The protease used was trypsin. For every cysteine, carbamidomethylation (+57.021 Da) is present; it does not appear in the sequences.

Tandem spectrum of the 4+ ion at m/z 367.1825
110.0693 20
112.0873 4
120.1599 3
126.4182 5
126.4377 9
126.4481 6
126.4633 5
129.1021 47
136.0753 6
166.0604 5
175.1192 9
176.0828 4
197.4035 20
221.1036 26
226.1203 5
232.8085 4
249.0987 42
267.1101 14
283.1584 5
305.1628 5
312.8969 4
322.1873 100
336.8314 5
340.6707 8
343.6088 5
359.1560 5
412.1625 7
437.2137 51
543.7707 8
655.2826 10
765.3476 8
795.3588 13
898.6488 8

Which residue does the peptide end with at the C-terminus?
R, arginine.

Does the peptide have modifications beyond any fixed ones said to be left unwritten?
No, there is none to report.

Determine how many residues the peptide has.
Peptide length = 11 residues.

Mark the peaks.
175.12 -> y1 +R, 322.19 -> y2 +F, 437.21 -> y3 +D, 283.16 -> y4(2+) +K, 340.67 -> y5(2+) +D, 795.36 -> y6 +D, 543.77 -> y8(2+) +YK, 305.16 -> y2-NH3, 249.10 -> internal EH-H2O, 267.11 -> internal EH, 359.16 -> internal KDD, 110.07 -> imm. H, 112.09 -> imm. R-NH3, 136.08 -> imm. Y

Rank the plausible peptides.
IEHYKDDKDFR 0.99

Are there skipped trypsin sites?
2: after K5 and K8.

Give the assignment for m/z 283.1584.
m/z 283.1584 is y4(2+): the last 4 residues (KDFR), charge 2+.

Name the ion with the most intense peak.
Peak at m/z 322.1873, assigned y2: the last 2 residues (FR), charge 1+.